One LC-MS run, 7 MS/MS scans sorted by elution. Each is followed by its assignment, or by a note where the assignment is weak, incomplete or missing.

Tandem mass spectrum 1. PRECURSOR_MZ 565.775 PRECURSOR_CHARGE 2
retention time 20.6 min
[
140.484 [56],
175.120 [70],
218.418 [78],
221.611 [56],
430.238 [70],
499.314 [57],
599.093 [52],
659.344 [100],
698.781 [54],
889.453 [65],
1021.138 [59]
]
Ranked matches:
* GSPETQTPGTR	0.85
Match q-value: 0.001; Residues whose order the peaks leave open: G1-P3, E4-T5, Q6-T7, P8-T10
Fragment matches:
[
140.484 [56] n/a,
175.120 [70] y1,
218.418 [78] n/a,
221.611 [56] n/a,
430.238 [70] y4,
499.314 [57] n/a,
599.093 [52] n/a,
659.344 [100] y6,
698.781 [54] n/a,
889.453 [65] y8,
1021.138 [59] n/a
]

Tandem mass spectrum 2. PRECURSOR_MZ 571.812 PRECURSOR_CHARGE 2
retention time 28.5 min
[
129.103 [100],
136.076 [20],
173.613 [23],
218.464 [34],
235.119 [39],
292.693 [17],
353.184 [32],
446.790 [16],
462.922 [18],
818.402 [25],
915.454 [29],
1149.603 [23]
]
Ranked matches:
* KVPSDAGEALR	0.60
Fragment matches:
[
129.103 [100] n/a,
136.076 [20] n/a,
173.613 [23] n/a,
218.464 [34] n/a,
235.119 [39] n/a,
292.693 [17] n/a,
353.184 [32] n/a,
446.790 [16] n/a,
462.922 [18] n/a,
818.402 [25] y8,
915.454 [29] y9,
1149.603 [23] n/a
]

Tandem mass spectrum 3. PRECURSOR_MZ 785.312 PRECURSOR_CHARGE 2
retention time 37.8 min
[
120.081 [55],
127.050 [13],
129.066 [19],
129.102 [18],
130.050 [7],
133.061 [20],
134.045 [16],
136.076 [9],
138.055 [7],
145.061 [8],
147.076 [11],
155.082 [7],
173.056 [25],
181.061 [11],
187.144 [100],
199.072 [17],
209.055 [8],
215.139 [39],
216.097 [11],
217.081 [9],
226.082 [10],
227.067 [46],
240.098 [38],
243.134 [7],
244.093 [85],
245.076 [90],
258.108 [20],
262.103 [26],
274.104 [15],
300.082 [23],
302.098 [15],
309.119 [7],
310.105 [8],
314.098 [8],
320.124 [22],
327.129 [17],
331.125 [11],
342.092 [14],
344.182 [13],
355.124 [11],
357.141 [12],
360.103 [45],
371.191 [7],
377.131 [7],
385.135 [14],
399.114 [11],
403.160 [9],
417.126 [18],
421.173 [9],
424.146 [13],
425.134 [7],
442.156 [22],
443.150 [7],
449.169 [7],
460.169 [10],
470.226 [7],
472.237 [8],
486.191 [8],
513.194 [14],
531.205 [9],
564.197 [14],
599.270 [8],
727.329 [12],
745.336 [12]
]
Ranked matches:
* TIEQSDAFGDEDQD	0.99
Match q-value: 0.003; Residues whose order the peaks leave open: T1-I2, S5-A7, F8-E11
Fragment matches:
[
120.081 [55] imm(F),
127.050 [13] n/a,
129.066 [19] n/a,
129.102 [18] n/a,
130.050 [7] n/a,
133.061 [20] n/a,
134.045 [16] y1,
136.076 [9] n/a,
138.055 [7] n/a,
145.061 [8] GD-CO internal,
147.076 [11] n/a,
155.082 [7] n/a,
173.056 [25] GD internal,
181.061 [11] n/a,
187.144 [100] a2,
199.072 [17] n/a,
209.055 [8] n/a,
215.139 [39] b2,
216.097 [11] QS internal,
217.081 [9] n/a,
226.082 [10] n/a,
227.067 [46] n/a,
240.098 [38] EQ-H2O internal,
243.134 [7] IE internal,
244.093 [85] y2-H2O,
245.076 [90] y2-NH3,
258.108 [20] EQ internal,
262.103 [26] y2,
274.104 [15] SDA internal,
300.082 [23] n/a,
302.098 [15] GDE internal,
309.119 [7] n/a,
310.105 [8] n/a,
314.098 [8] n/a,
320.124 [22] FGD internal,
327.129 [17] n/a,
331.125 [11] QSD internal,
342.092 [14] n/a,
344.182 [13] b3,
355.124 [11] n/a,
357.141 [12] n/a,
360.103 [45] y3-NH3,
371.191 [7] IEQ internal,
377.131 [7] y3,
385.135 [14] n/a,
399.114 [11] n/a,
403.160 [9] n/a,
417.126 [18] GDED internal,
421.173 [9] SDAF internal,
424.146 [13] n/a,
425.134 [7] n/a,
442.156 [22] n/a,
443.150 [7] n/a,
449.169 [7] FGDE internal,
460.169 [10] EQSD internal,
470.226 [7] n/a,
472.237 [8] b4,
486.191 [8] n/a,
513.194 [14] n/a,
531.205 [9] n/a,
564.197 [14] n/a,
599.270 [8] n/a,
727.329 [12] b7-H2O,
745.336 [12] b7
]

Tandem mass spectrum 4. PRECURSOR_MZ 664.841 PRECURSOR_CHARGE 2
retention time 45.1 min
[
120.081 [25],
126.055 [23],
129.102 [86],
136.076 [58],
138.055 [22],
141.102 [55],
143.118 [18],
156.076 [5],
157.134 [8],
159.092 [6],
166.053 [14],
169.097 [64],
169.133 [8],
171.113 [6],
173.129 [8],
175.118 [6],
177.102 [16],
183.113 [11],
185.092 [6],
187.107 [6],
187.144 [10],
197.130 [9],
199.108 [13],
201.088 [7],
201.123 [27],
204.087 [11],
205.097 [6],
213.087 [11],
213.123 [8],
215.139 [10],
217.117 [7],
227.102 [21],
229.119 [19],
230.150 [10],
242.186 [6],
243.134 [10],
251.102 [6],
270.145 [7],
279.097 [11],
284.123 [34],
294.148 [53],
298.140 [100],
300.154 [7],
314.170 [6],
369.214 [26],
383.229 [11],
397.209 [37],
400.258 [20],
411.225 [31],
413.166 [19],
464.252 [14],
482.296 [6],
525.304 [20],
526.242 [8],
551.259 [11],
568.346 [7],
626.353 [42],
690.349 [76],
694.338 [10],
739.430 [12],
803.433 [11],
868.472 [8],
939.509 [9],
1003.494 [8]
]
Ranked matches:
* IDPAELPEGIKM[+15.9949]	0.99
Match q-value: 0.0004; Residues whose order the peaks leave open: I1-D2, P3-A4, P7-E8, G9-I10
Fragment matches:
[
120.081 [25] n/a,
126.055 [23] n/a,
129.102 [86] n/a,
136.076 [58] n/a,
138.055 [22] n/a,
141.102 [55] n/a,
143.118 [18] n/a,
156.076 [5] n/a,
157.134 [8] n/a,
159.092 [6] n/a,
166.053 [14] y1,
169.097 [64] n/a,
169.133 [8] n/a,
171.113 [6] n/a,
173.129 [8] n/a,
175.118 [6] n/a,
177.102 [16] n/a,
183.113 [11] n/a,
185.092 [6] n/a,
187.107 [6] n/a,
187.144 [10] n/a,
197.130 [9] n/a,
199.108 [13] n/a,
201.088 [7] n/a,
201.123 [27] a2,
204.087 [11] n/a,
205.097 [6] n/a,
213.087 [11] n/a,
213.123 [8] n/a,
215.139 [10] n/a,
217.117 [7] n/a,
227.102 [21] n/a,
229.119 [19] b2,
230.150 [10] y2-CH4SO,
242.186 [6] n/a,
243.134 [10] n/a,
251.102 [6] n/a,
270.145 [7] n/a,
279.097 [11] n/a,
284.123 [34] DPA internal,
294.148 [53] y2,
298.140 [100] PAE internal,
300.154 [7] EGI internal,
314.170 [6] AEL internal,
369.214 [26] a4,
383.229 [11] n/a,
397.209 [37] b4,
400.258 [20] y4-CH4SO,
411.225 [31] PAEL internal,
413.166 [19] DPAE internal,
464.252 [14] y4,
482.296 [6] n/a,
525.304 [20] PEGIK internal,
526.242 [8] n/a,
551.259 [11] n/a,
568.346 [7] n/a,
626.353 [42] y6-CH4SO,
690.349 [76] y6,
694.338 [10] n/a,
739.430 [12] y7-CH4SO,
803.433 [11] y7,
868.472 [8] y8-CH4SO,
939.509 [9] y9-CH4SO,
1003.494 [8] n/a
]

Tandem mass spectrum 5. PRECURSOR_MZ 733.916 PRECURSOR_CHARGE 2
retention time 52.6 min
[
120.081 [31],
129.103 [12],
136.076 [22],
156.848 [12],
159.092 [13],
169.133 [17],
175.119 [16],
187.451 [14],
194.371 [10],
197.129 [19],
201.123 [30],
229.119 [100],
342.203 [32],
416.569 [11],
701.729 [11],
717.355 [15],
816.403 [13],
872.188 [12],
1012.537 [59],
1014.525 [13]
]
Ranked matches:
* VEILPVVGAEGVER	0.90
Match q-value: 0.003; Residues whose order the peaks leave open: V1-E2, P5-V7, G8-E13
Fragment matches:
[
120.081 [31] n/a,
129.103 [12] n/a,
136.076 [22] n/a,
156.848 [12] n/a,
159.092 [13] n/a,
169.133 [17] PV-CO internal,
175.119 [16] y1,
187.451 [14] n/a,
194.371 [10] n/a,
197.129 [19] PV internal,
201.123 [30] a2,
229.119 [100] b2,
342.203 [32] b3,
416.569 [11] n/a,
701.729 [11] n/a,
717.355 [15] y7,
816.403 [13] n/a,
872.188 [12] n/a,
1012.537 [59] y10,
1014.525 [13] n/a
]

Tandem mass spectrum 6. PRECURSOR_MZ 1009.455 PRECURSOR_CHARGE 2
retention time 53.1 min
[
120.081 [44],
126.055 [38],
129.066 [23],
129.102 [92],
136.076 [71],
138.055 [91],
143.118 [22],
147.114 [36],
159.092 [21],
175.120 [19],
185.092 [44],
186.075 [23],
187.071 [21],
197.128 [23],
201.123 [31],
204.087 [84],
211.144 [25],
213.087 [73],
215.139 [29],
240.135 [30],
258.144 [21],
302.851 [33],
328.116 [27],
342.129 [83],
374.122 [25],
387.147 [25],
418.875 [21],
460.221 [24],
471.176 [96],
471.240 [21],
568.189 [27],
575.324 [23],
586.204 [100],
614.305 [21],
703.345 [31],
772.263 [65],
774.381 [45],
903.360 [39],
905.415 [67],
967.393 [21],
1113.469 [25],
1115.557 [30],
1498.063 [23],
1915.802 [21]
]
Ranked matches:
* KEMATAAAMPLPDEEDADL	0.90
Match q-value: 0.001; Residues whose order the peaks leave open: K1-E2, M3-A4, T5-A7, P10-L11, P12-L19
Fragment matches:
[
120.081 [44] n/a,
126.055 [38] n/a,
129.066 [23] n/a,
129.102 [92] n/a,
136.076 [71] n/a,
138.055 [91] n/a,
143.118 [22] n/a,
147.114 [36] n/a,
159.092 [21] n/a,
175.120 [19] n/a,
185.092 [44] n/a,
186.075 [23] n/a,
187.071 [21] n/a,
197.128 [23] n/a,
201.123 [31] n/a,
204.087 [84] n/a,
211.144 [25] n/a,
213.087 [73] n/a,
215.139 [29] n/a,
240.135 [30] b2-H2O,
258.144 [21] b2,
302.851 [33] n/a,
328.116 [27] n/a,
342.129 [83] n/a,
374.122 [25] n/a,
387.147 [25] n/a,
418.875 [21] n/a,
460.221 [24] b4,
471.176 [96] n/a,
471.240 [21] n/a,
568.189 [27] n/a,
575.324 [23] n/a,
586.204 [100] n/a,
614.305 [21] b6-H2O,
703.345 [31] b7,
772.263 [65] n/a,
774.381 [45] b8,
903.360 [39] y8,
905.415 [67] b9,
967.393 [21] n/a,
1113.469 [25] n/a,
1115.557 [30] b11,
1498.063 [23] n/a,
1915.802 [21] n/a
]

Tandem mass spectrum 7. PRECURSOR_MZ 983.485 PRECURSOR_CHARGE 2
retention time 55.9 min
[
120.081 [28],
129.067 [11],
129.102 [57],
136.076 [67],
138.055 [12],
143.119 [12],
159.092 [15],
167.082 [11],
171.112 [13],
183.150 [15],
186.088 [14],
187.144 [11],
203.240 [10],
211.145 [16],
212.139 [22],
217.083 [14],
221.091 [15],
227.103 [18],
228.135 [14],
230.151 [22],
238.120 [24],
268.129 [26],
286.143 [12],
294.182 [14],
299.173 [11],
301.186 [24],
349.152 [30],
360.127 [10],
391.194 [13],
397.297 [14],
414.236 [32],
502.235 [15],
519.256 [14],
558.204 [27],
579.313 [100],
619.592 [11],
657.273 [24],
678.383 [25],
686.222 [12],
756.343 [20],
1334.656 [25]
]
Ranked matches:
* GLYGQLPESEDVVPSTKF	0.85
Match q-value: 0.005; Residues whose order the peaks leave open: G1-L2, Y3-G4, P7-V12, P14-T16, K17-F18
Fragment matches:
[
120.081 [28] imm(F),
129.067 [11] n/a,
129.102 [57] n/a,
136.076 [67] imm(Y),
138.055 [12] n/a,
143.119 [12] a2,
159.092 [15] n/a,
167.082 [11] n/a,
171.112 [13] b2,
183.150 [15] n/a,
186.088 [14] n/a,
187.144 [11] n/a,
203.240 [10] n/a,
211.145 [16] n/a,
212.139 [22] n/a,
217.083 [14] n/a,
221.091 [15] n/a,
227.103 [18] n/a,
228.135 [14] n/a,
230.151 [22] n/a,
238.120 [24] n/a,
268.129 [26] n/a,
286.143 [12] n/a,
294.182 [14] y2,
299.173 [11] GQL internal,
301.186 [24] n/a,
349.152 [30] YGQ internal,
360.127 [10] n/a,
391.194 [13] b4,
397.297 [14] n/a,
414.236 [32] PSTK internal,
502.235 [15] b5-NH3,
519.256 [14] b5,
558.204 [27] PESED internal,
579.313 [100] y5,
619.592 [11] n/a,
657.273 [24] PESEDV internal,
678.383 [25] y6,
686.222 [12] n/a,
756.343 [20] n/a,
1334.656 [25] y12
]

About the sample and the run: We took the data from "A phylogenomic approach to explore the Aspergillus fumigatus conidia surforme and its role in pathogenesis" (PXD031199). Recorded for this sample: material: conidial surface peptides (trypsin shaving); medium: potato dextrose agar. The digesting enzyme was trypsin. Instrument used: Q Exactive HF.